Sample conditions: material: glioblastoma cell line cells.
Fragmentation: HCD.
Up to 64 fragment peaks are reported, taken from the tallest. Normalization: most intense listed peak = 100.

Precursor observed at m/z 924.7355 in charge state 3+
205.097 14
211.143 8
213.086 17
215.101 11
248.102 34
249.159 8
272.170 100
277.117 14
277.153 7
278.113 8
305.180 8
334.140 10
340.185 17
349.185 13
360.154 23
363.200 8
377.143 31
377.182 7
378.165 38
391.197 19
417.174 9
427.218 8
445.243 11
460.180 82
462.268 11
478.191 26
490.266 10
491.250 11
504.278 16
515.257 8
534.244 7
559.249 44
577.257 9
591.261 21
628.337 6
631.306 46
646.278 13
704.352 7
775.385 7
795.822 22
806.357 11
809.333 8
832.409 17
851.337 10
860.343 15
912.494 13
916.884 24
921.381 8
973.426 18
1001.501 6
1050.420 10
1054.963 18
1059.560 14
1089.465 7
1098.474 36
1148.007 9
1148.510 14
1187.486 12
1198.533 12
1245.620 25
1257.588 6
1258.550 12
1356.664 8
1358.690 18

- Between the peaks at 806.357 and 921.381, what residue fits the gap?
  Gap of 115.024 observed, consistent with residue mass 115.027 for aspartate (D).

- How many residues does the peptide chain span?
  25 amino acid residues.

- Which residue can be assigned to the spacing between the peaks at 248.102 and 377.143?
  That is a gap of 129.041, so it matches glutamate (E) (residue mass 129.043).

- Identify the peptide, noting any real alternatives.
  (+43.01)-GFETVSYLLEGGSMAHEDFC(+57.02)GHTGK (0.99)

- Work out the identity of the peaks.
  305.180: y3, 806.357: y7, 921.381: y8, 1050.420: y9, 1187.486: y10, 795.822: y15²⁺, 860.343: y16²⁺, 916.884: y17²⁺, 973.426: y18²⁺, 1054.963: y19²⁺, 1098.474: y20²⁺, 1148.007: y21²⁺, 1198.533: y22²⁺, 248.102: b2, 377.143: b3, 478.191: b4, 577.257: b5, 851.337: y16-H2O²⁺, 1089.465: y20-H2O²⁺, 460.180: b4-H2O, 559.249: b5-H2O, 646.278: b6-H2O, 249.159: internal YL-CO, 277.117: internal FE, 277.153: internal YL, 360.154: internal FET-H2O, 378.165: internal FET, 1148.510: y21²⁺ 13C

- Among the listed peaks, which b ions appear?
  b2, b3, b4 and b5.

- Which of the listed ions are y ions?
  y3, y7, y8, y9, y10, y15, y16, y17, y18, y19, y20, y21 and y22.

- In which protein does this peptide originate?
  Pirin (PIR, O00625), residues 60 to 84.

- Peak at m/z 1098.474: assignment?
  The signal at m/z 1098.474 corresponds to y20²⁺, namely the last 20 residues (SYLLEGGSMAHEDFCGHTGK), charge 2+.